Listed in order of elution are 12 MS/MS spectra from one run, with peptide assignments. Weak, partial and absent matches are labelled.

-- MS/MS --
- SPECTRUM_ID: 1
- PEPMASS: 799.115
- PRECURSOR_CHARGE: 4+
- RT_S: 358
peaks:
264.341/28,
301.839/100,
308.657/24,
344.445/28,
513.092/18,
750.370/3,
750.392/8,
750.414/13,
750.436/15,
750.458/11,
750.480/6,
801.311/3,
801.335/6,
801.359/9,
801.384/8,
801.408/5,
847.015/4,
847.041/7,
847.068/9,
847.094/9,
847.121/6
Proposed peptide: unassigned
Measured neutral mass: 3192.431 Da

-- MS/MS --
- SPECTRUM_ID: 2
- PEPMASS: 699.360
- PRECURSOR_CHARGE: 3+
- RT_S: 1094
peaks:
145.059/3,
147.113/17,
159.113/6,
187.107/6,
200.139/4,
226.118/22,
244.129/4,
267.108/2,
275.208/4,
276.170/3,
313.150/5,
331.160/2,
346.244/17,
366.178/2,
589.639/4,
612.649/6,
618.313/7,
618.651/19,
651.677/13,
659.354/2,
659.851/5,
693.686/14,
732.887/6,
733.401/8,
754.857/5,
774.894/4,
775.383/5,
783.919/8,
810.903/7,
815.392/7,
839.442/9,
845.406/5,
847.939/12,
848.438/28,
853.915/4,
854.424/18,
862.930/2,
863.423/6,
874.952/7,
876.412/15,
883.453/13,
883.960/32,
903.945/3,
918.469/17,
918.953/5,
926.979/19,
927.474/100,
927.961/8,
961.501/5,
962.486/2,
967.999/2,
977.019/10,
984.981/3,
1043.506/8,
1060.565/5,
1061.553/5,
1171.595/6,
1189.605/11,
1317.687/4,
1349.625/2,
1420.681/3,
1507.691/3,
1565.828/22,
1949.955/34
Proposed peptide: unknown
Measured neutral mass: 2095.058 Da

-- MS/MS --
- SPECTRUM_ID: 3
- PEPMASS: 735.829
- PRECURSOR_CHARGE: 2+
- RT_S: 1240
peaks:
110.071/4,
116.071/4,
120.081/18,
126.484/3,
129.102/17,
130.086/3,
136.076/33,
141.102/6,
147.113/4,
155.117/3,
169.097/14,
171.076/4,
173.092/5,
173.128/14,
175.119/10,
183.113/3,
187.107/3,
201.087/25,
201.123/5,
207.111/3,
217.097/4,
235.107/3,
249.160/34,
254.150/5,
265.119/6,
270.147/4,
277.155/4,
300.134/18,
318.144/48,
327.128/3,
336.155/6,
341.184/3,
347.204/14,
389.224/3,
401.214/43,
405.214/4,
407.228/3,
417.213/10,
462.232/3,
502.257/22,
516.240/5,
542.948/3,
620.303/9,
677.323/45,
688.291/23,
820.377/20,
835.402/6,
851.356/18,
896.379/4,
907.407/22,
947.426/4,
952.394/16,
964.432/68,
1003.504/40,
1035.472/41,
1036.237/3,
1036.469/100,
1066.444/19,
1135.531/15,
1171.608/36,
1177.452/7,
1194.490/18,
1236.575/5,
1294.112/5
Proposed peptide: no reliable match
Measured neutral mass: 1469.643 Da

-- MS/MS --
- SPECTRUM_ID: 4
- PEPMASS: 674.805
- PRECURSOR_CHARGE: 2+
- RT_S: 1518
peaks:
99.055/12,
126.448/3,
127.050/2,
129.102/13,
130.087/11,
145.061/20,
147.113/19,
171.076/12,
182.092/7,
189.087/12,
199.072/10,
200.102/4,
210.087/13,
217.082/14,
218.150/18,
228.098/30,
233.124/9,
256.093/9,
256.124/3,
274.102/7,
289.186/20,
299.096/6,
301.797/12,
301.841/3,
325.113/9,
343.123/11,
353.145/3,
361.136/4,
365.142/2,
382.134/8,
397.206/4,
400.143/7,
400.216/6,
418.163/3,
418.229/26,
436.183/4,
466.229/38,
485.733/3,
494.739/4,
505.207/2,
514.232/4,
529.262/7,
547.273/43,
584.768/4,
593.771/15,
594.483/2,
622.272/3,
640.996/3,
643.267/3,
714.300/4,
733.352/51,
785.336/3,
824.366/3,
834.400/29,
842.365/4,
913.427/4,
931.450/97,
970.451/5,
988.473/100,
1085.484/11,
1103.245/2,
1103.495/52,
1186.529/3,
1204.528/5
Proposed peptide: unidentified
Measured neutral mass: 1347.595 Da

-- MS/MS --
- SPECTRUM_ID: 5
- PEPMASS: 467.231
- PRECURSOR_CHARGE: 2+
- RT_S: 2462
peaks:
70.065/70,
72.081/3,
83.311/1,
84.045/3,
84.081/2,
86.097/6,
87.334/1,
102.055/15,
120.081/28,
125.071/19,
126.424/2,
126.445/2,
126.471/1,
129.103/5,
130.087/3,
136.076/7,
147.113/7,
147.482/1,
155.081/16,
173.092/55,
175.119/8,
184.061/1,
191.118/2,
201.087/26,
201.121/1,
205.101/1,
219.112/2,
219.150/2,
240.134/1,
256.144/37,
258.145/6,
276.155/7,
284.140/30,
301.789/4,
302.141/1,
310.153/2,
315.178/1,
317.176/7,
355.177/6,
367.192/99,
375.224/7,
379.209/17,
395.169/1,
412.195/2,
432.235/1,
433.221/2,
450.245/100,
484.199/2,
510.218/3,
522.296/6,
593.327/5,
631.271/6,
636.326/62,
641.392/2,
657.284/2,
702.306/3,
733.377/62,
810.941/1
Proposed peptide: AEPWAGFR
Probability correct: 85%
Not ruled out: something unlisted (15%)
Cleavages seen: 5 of 7; Measured neutral mass: 932.447 Da
Assignments:
- y1, 175.12
- y3, 379.21
- y4, 450.25
- y5, 636.33
- y6, 733.38
- y6^2, 367.19
- b2, 201.09
- y4-H2O, 432.24
- y4-NH3, 433.22
- y5-NH3^2, 310.15
- a2, 173.09
- PW-CO internal, 256.14
- PW internal, 284.14
- PWA internal, 355.18
- PWAG internal, 412.20
- imm(P), 70.07
- imm(E-H2O), 84.05
- imm(E), 102.06
- imm(F), 120.08

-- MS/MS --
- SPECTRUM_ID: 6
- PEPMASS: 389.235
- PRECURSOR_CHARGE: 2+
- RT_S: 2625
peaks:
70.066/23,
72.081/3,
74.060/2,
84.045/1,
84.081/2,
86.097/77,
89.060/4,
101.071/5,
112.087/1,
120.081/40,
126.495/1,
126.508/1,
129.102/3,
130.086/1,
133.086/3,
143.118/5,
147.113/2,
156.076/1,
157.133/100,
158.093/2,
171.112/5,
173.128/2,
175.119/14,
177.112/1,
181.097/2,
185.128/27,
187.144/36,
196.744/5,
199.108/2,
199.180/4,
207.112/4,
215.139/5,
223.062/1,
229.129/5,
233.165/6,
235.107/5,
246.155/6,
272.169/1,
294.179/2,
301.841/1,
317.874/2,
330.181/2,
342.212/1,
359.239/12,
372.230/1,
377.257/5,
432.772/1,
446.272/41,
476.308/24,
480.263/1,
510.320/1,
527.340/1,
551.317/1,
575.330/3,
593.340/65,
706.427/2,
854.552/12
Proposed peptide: ALFSLAR
Probability correct: 98%
Cleavages seen: 6 of 6; Measured neutral mass: 776.455 Da
Assignments:
- y1, 175.12
- y2, 246.16
- y3, 359.24
- y4, 446.27
- y5, 593.34
- y6, 706.43
- b2, 185.13
- y1-NH3, 158.09
- y2-NH3, 229.13
- y3-NH3, 342.21
- y5-H2O, 575.33
- a2, 157.13
- FS-CO internal, 207.11
- FS internal, 235.11
- imm(L/I), 86.10
- imm(R-NH3), 112.09
- imm(F), 120.08

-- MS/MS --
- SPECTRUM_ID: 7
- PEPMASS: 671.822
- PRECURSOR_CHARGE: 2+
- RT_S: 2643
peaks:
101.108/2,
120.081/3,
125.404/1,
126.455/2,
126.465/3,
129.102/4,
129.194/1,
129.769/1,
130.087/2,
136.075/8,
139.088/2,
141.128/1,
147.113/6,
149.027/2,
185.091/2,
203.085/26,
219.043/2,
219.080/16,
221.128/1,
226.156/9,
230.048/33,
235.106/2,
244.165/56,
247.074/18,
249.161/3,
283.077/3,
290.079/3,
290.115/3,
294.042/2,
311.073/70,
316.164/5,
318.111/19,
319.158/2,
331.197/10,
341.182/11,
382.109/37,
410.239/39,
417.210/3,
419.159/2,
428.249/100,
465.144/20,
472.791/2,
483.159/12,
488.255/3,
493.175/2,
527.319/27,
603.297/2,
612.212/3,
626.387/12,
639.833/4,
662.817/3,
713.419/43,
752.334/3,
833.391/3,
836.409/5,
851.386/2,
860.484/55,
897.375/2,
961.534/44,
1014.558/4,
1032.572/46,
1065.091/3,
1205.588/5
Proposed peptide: not identified
Measured neutral mass: 1341.629 Da

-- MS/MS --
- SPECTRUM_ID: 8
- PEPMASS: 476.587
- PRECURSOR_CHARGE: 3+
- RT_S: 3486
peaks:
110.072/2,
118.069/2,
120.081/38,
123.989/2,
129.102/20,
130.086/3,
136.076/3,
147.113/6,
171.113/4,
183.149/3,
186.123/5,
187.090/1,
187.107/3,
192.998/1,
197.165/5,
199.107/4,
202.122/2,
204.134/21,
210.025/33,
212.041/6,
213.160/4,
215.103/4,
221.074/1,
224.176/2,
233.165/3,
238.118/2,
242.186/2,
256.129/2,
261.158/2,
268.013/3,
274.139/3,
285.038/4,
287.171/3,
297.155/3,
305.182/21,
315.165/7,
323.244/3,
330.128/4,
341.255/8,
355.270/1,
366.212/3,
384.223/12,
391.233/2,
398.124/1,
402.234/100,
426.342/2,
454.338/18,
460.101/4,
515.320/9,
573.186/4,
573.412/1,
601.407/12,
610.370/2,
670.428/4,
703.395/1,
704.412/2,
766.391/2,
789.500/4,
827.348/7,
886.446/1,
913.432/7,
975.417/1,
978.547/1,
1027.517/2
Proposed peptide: unidentified
Measured neutral mass: 1426.739 Da

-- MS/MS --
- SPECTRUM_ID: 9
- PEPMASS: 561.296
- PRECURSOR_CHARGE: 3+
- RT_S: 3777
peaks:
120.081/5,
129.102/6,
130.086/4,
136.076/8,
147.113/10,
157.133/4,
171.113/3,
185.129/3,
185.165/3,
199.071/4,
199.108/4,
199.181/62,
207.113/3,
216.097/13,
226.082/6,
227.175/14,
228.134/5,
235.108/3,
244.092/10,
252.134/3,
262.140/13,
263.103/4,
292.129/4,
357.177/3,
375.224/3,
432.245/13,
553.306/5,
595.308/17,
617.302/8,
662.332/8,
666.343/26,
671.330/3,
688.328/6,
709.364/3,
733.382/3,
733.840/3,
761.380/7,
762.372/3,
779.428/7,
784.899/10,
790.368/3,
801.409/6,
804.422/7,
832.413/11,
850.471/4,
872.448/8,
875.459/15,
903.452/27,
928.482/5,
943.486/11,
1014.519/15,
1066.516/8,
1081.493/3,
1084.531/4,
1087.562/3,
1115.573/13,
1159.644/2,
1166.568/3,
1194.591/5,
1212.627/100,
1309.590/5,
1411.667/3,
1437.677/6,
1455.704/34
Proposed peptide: not identified
Measured neutral mass: 1680.866 Da

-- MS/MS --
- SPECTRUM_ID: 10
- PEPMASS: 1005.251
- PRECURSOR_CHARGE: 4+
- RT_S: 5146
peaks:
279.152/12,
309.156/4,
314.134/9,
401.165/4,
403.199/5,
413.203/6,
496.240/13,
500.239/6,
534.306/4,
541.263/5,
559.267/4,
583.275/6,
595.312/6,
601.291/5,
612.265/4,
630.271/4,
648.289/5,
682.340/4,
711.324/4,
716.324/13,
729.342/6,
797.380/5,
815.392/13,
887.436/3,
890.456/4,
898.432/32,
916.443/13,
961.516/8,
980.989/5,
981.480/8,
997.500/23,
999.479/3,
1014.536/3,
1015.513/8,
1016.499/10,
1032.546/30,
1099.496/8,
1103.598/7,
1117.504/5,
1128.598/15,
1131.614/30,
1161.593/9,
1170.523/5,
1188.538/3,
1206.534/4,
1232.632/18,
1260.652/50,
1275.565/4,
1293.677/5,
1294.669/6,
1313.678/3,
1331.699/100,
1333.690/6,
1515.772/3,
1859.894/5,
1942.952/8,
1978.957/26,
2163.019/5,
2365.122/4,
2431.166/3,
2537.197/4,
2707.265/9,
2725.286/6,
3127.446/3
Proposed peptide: unidentified
Measured neutral mass: 4016.975 Da

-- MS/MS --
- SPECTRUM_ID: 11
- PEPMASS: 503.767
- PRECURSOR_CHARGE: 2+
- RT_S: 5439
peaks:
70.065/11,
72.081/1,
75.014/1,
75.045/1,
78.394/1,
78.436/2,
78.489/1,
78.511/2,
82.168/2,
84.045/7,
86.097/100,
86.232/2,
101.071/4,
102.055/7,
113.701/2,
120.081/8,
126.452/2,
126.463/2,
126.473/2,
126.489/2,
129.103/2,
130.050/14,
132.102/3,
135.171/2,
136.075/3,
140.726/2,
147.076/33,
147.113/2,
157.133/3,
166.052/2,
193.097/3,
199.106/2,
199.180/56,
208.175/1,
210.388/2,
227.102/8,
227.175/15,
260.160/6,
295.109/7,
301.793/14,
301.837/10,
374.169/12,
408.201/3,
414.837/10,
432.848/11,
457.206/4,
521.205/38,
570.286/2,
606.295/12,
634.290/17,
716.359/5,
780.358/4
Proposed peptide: unidentified
Measured neutral mass: 1005.519 Da

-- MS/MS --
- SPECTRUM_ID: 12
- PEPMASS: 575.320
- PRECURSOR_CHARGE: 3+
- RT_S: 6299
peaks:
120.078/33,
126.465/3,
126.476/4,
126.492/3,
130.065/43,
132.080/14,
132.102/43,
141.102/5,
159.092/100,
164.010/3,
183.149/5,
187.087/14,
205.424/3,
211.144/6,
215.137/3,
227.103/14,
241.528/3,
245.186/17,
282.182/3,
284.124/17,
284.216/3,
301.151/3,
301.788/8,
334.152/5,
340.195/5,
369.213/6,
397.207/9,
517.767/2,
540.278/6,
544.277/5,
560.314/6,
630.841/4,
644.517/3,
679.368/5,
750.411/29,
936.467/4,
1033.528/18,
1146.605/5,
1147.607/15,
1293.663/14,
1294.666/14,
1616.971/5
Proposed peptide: no peptide assigned
Measured neutral mass: 1722.938 Da

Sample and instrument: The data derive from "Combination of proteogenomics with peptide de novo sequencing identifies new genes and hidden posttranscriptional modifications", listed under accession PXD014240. Organism(s): Sordaria macrospora. The sample: strain: R19027 (wild type); genotype: wild type; genome: PRJNA391581; material: mycelium; time: 7 days; medium: BMM liquid medium; method: trypsin digestion, pH 8. For digestion, trypsin was used.